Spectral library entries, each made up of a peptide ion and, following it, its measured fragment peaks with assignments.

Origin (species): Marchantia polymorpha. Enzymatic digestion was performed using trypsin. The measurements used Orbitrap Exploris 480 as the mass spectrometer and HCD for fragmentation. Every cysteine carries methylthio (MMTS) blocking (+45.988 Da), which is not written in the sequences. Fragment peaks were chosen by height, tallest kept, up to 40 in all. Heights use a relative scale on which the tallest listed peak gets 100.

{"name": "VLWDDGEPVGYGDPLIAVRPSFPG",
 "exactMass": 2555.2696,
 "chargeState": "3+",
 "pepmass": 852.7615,
 "ions": [[120.081,10,"imm F"],[133.086,5],[136.075,31,"imm Y"],[159.091,29,"imm W"],[169.133,13,"internal PV-CO"],[173.092,76,"y(2)+"],[183.149,28,"internal PL-CO"],[185.164,16,"a(2)+"],[193.097,11,"internal GY-CO"],[197.128,8,"internal PV"],[211.144,24,"internal PL"],[213.159,11,"b(2)+"],[221.092,8,"internal GY"],[254.149,6,"internal PVG"],[320.160,5,"y(3)+"],[324.227,5,"internal PLI"],[336.118,5,"internal YGD"],[393.139,10,"internal GYGD"],[504.244,7,"y(5)+"],[589.260,38,"internal PVGYGD"],[603.203,8],[629.281,9],[660.345,22,"y(6)+"],[759.413,37,"y(7)+"],[771.446,6],[815.355,19,"b(7)+"],[830.450,100,"y(8)+"],[924.469,5],[943.534,66,"y(9)+"],[953.593,9],[981.586,13],[1011.475,9,"b(9)+"],[1056.618,15,"y(10)+"],[1068.497,8,"b(10)+"],[1153.670,53,"y(11)+"],[1325.718,10,"y(13)+"],[1403.609,7,"b(13)+"],[1541.844,7],[1545.802,5,"y(15)+"],[1569.839,6]]}
How sure: 99%

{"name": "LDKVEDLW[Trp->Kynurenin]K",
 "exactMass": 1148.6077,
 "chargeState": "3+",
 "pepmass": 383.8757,
 "ions": [[120.044,7],[120.080,6],[129.102,100,"y(1)-H2O+"],[130.086,23,"y(1)-NH3+"],[146.060,26],[147.113,28,"y(1)+"],[163.087,7],[174.055,24],[183.113,4],[184.107,7],[191.082,7],[201.123,12,"a(2)+"],[209.092,16],[226.118,34],[227.102,4],[229.118,9,"b(2)+"],[244.129,20],[245.076,4],[284.139,5],[302.150,5],[315.203,4],[320.160,12,"y(2)-NH3+"],[325.187,7],[337.187,18,"y(2)+"],[343.198,12,"internal DKV"],[344.145,12,"internal VED"],[358.161,4,"internal EDL"],[375.138,4],[450.270,9,"y(3)+"],[461.255,7,"y(7)++"],[472.241,8,"internal DKVE"],[518.769,8,"y(8)++"],[565.296,8,"y(4)+"],[587.268,9],[676.329,6,"y(5)-H2O+"],[694.340,23,"y(5)+"],[700.352,11,"b(6)+"],[717.376,4],[775.399,4,"y(6)-H2O+"],[793.408,35,"y(6)+"]]}
How sure: 90%

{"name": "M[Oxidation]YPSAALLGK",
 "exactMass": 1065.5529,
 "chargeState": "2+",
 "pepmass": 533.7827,
 "ions": [[129.054,6],[129.102,7,"y(1)-H2O+"],[130.050,11],[131.070,12],[147.112,6,"y(1)+"],[149.080,9],[158.092,8],[173.092,27],[174.091,10],[175.119,58],[202.086,8],[204.134,18,"y(2)+"],[216.113,10],[219.112,47],[230.113,6,"internal SAA"],[244.107,9],[260.123,9],[273.118,20],[283.111,100,"a(2)+"],[311.105,7,"b(2)+"],[317.217,11,"y(3)+"],[327.166,24,"internal PSAA"],[378.732,9,"y(8)++"],[412.254,9],[430.301,9,"y(4)+"],[431.255,9],[440.249,21,"internal PSAAL"],[459.765,11],[516.218,8],[525.339,8],[542.802,6],[551.807,9],[553.334,13,"internal PSAALL"],[554.339,18],[577.813,8],[639.429,20],[659.407,12,"y(7)+"],[667.423,18],[756.460,57,"y(8)+"],[929.506,12]]}
How sure: 99%